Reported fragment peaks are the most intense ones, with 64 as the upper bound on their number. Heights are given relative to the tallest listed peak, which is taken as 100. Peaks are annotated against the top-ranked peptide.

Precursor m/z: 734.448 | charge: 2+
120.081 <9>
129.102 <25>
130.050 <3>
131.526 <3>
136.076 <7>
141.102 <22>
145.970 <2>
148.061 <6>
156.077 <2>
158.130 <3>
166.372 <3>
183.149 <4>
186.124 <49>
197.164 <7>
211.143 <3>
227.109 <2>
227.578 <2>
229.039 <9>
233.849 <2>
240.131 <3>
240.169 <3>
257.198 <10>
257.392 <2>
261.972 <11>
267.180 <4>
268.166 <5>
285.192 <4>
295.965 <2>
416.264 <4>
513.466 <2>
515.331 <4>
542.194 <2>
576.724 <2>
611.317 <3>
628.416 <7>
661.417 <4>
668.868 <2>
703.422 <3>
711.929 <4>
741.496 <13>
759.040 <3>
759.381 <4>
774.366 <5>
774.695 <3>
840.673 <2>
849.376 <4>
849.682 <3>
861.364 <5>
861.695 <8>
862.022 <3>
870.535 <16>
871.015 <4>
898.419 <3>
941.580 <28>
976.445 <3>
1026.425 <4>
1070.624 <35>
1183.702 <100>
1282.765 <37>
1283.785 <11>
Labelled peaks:
416.264	y(3) +LRQ
515.331	y(4) +V
628.416	y(5) +L
741.496	y(6) +L
870.535	y(7) +E
941.580	y(8) +A
1070.624	y(9) +E
1183.702	y(10) +L
1282.765	y(11) +V
186.124	b(1) +[+57.0215]-K
285.192	b(2) +V
661.417	b(11)²⁺
130.050	y(1)-NH3
267.180	b(2)-H2O
268.166	b(2)-NH3
158.130	a(1)
257.198	a(2)
Assignment: [+57.0215]-KVLEAELLVLRQ
Chance of being right: 50%
Other contenders: K[+57.0215]VLEAELLVLRQ (confidence 35%)
The fragments leave the site open.
Protein: Neurofilament light polypeptide (NEFL, P07196); Position in protein: 116-127; Protein's organism: Homo sapiens

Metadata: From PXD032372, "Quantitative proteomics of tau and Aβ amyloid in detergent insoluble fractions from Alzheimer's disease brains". Species: Homo sapiens. Sample details: material: frontal cortex; clinical group: Alzheimer's disease. The protease here was Lys-N. Instrument: Orbitrap Eclipse (fragmentation by HCD).